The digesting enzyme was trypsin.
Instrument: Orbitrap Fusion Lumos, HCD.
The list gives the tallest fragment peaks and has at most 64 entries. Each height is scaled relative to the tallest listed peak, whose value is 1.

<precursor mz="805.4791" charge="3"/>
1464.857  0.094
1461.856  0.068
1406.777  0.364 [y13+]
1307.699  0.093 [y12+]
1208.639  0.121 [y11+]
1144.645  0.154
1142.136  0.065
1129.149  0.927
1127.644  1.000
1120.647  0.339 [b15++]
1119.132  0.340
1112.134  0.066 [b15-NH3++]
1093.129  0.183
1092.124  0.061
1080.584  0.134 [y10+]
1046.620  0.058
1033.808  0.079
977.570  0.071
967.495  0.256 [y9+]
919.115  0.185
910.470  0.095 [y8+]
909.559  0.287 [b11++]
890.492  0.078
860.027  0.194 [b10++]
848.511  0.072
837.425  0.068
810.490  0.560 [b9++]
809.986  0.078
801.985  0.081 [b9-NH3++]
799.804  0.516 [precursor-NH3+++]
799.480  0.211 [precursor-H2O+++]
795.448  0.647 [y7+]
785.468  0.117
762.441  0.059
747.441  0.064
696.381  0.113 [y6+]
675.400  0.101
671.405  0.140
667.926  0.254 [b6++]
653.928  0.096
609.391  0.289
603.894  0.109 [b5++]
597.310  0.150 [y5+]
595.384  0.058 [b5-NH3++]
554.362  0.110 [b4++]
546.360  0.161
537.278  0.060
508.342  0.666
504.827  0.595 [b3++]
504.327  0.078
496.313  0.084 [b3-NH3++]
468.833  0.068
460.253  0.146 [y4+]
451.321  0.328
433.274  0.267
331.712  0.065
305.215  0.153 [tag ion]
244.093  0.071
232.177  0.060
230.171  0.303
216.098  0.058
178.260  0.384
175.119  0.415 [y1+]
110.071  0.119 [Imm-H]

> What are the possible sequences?
* (+304.21)-RK(+304.21)DVVQLGDVVHGVER - 99%

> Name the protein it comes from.
NAD-dependent protein deacetylase sirtuin-3 (Sirt3, Q8R104), residues 292 to 307.

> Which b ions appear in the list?
b3, b4, b5, b6, b9, b10, b11 and b15.